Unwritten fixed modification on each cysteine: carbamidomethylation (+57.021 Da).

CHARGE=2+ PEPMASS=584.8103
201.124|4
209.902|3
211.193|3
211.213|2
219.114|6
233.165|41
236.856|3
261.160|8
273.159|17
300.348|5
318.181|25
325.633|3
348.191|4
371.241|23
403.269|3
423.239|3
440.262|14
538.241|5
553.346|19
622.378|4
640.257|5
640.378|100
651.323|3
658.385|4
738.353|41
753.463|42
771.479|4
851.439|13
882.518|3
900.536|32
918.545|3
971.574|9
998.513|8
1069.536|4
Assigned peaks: y3 = 371.241, y4 = 538.241, y5 = 651.323, y6 = 738.353, y7 = 851.439, y8 = 998.513, y9 = 1069.536, b3 = 318.181, y4-H3PO4 = 440.262, y5-H3PO4 = 553.346, y6-H3PO4 = 640.378, y7-H3PO4 = 753.463, y8-H3PO4 = 900.536, y9-H3PO4 = 971.574, internal IS = 201.124, internal AF = 219.114, internal FI-CO = 233.165, internal FI = 261.160, internal FIS = 348.191
Candidates, best first:
  VAFISLS[Phospho]PVR: very high
Modifications: phosphorylation on S7; Explained intensity: 86%; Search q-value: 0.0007; Protein: Ubinuclein-2 (UBN2, Q6ZU65); Neutral mass: 1167.606 Da; Order not fixed by the main ion series: P8-R10

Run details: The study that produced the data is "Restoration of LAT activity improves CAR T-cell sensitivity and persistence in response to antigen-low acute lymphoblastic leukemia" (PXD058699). Derived from Homo sapiens. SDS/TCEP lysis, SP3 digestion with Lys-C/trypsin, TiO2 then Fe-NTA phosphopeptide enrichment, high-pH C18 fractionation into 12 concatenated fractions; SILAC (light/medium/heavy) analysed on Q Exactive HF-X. Sample details: strain: Jurkat (CD22BBz CAR clone) co-incubated with NALM6; material: cells; time: 15 min co-incubation; extract: phosphopeptides (TiO2 and Fe-NTA enrichment); fraction: high pH fraction 6. Enzyme used for proteolysis: trypsin. The measurements used Q Exactive HF-X as the mass spectrometer and HCD for fragmentation.